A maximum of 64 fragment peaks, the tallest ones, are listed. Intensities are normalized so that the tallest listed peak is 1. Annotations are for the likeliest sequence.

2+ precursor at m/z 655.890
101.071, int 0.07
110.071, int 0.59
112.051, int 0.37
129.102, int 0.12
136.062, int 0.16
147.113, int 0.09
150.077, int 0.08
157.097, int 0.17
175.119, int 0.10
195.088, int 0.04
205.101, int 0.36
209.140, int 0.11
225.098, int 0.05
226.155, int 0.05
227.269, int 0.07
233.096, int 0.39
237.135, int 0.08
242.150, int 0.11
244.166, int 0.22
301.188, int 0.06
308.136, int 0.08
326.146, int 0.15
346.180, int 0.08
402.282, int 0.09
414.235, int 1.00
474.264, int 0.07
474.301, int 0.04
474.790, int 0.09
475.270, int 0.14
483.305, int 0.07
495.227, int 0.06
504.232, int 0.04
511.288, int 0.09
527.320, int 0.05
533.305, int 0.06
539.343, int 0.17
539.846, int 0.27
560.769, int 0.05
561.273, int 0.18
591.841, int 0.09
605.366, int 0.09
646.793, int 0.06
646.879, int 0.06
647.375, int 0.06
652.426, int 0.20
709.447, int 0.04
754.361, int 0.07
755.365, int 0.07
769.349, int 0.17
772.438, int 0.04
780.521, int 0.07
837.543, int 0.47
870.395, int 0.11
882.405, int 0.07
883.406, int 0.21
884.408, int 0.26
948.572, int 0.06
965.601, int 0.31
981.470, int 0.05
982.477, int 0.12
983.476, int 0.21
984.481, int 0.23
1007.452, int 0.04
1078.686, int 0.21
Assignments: immonium Q (101.07); immonium H (110.07); y1-H2O (129.10); y1 (147.11); a2 (205.10); b2 (233.10); LQ internal (242.15); b3 (346.18); y3 (402.28); y8-NH3²⁺ (474.79); y8²⁺ (483.31); b9²⁺ (533.31); y4 (539.34); y9²⁺ (539.85); y10²⁺ (605.37); p-H2O²⁺ (646.88); p-NH3²⁺ (647.38); y5 (652.43); b7 (772.44); y6 (780.52); y7 (837.54); y8-NH3 (948.57); y8 (965.60); y9 (1078.69)
Leading candidate: TMLQGKLHRVK
Chance of being right: 0.99
Alternatives: none close
Mods: none | Explained intensity: 44% | Cleavages seen: 10 of 10 | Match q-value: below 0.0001 | Measured neutral mass: 1309.765 Da | Order taken from the database: none

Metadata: Cleavage enzyme: trypsin. Ions fragmented via HCD.